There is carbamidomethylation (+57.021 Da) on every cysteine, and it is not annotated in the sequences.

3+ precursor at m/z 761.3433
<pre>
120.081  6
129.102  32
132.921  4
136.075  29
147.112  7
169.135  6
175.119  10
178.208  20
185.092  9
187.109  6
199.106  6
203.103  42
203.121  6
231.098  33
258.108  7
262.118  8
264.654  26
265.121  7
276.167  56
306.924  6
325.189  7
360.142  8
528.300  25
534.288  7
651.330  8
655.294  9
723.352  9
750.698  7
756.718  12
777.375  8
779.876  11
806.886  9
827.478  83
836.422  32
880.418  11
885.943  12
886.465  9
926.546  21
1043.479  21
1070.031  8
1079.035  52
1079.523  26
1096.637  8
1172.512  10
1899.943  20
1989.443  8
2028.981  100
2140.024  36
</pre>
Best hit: TEEYFNLNVEHEDSALDTR
Confidence: secure
Elemental formula: C97H144N26O38 | Explained intensity: 27% | Backbone bonds with an ion: 9 of 18 | Protein's organism: Trichoplusia ni | Measured neutral mass: 2281.008 Da
Peak labels: 120.081: F immonium, 136.075: Y immonium, 175.119: y1, 203.103: a2, 231.098: b2, 276.167: y2, 360.142: b3, 777.375: y7, 806.886: y14^2+, 880.418: y15^2+, 1043.479: y9, 1172.512: y10

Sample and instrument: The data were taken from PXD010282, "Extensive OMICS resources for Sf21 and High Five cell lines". Organisms in this study: Spodoptera frugiperda and Trichoplusia ni. Enzyme: trypsin. Fragments with a clear isotope pattern were recalculated as singly charged ions.